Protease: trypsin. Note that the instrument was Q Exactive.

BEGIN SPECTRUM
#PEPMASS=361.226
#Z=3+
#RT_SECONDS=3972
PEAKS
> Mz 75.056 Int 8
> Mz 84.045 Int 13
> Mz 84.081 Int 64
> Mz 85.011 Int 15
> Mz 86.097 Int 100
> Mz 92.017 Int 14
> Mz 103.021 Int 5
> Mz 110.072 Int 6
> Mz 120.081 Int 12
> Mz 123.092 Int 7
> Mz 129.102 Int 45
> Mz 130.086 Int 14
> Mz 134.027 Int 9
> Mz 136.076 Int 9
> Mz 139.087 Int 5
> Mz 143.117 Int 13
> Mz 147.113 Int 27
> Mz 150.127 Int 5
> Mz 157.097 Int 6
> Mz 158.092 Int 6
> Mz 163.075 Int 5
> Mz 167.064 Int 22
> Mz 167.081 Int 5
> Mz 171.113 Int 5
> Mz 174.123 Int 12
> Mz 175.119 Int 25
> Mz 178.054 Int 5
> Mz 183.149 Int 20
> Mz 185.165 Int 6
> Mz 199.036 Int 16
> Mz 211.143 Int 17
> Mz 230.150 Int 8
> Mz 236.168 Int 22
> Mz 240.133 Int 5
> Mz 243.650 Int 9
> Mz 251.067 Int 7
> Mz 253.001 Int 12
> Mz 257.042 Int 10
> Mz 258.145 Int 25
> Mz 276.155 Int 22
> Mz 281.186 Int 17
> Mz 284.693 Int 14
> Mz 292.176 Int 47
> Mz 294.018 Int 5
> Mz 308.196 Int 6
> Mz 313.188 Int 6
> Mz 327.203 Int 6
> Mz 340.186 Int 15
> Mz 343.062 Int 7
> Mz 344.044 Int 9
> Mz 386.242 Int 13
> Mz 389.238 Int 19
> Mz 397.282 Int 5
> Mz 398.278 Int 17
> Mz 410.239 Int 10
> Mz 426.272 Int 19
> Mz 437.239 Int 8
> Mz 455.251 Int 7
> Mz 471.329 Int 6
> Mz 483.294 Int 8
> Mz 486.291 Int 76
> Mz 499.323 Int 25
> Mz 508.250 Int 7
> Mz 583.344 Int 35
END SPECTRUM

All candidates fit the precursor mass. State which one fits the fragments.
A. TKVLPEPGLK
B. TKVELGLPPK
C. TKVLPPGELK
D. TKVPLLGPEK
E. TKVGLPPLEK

E, peptide TKVGLPPLEK.

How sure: 99%
Peak assignments: 147.113 [y1], 276.155 [y2], 389.238 [y3], 486.291 [y4], 243.650 [y4^2], 583.344 [y5], 292.176 [y5^2], 230.150 [b2], 386.242 [b4], 499.323 [b5], 129.102 [y1-18], 130.086 [y1-17], 258.145 [y2-18], 471.329 [a5], 143.117 [internal GL-28], 157.097 [internal VG], 171.113 [internal GL], 183.149 [internal LP-28], 211.143 [internal LP], 308.196 [internal LPP], 340.186 [internal PLE], 398.278 [internal KVGL], 437.239 [internal PPLE], 84.045 [imm(E-18)], 84.081 [imm(K-17)], 86.097 [imm(L/I)]